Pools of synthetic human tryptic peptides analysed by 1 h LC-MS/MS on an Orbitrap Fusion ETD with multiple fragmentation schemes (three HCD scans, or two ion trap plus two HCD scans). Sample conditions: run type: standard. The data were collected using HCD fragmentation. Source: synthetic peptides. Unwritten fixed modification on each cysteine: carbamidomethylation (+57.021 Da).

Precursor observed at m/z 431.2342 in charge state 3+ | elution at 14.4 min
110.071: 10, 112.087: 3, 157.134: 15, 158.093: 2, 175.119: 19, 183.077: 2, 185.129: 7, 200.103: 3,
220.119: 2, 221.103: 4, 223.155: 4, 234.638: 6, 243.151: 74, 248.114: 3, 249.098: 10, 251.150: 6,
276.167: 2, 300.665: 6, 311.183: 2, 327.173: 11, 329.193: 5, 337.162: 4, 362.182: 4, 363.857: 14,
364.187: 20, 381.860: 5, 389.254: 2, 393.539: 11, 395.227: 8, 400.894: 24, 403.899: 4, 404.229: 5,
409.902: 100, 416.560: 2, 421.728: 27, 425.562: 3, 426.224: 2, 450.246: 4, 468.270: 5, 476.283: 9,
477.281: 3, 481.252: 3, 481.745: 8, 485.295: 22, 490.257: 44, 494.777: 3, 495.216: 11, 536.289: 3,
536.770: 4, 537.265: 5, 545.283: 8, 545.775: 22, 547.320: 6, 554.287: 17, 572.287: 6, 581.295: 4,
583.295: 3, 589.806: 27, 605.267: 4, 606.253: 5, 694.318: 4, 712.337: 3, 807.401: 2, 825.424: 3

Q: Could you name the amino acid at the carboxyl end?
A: Arginine, R.

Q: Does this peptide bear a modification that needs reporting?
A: No.

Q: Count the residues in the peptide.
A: Residues: 11.

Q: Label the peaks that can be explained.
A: 110.071 is imm H; 112.087 is imm R-NH3; 157.134 is a2; 158.093 is y1-NH3; 175.119 is y1; 185.129 is b2; 200.103 is internal AQ; 223.155 is internal HL-CO; 234.638 is y4-NH3²⁺; 243.151 is y4²⁺; 251.150 is internal HL; 300.665 is y5²⁺; 311.183 is internal GPR; 327.173 is y8³⁺; 337.162 is internal AQH; 393.539 is y10³⁺; 421.728 is y7²⁺; 425.562 is prec-NH3³⁺; 450.246 is b4; 468.270 is y4-NH3; 481.252 is y8-H2O²⁺; 481.745 is y8-NH3²⁺; 485.295 is y4; 490.257 is y8²⁺; 495.216 is internal HLED; 545.283 is y9-H2O²⁺; 545.775 is y9-NH3²⁺; 554.287 is y9²⁺; 581.295 is y10-NH3²⁺; 583.295 is y5-NH3; 589.806 is y10²⁺; 712.337 is y6-NH3; 807.401 is b7; 825.424 is y7-NH3

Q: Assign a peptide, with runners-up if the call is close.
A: LAQHLEDGPRR (0.99)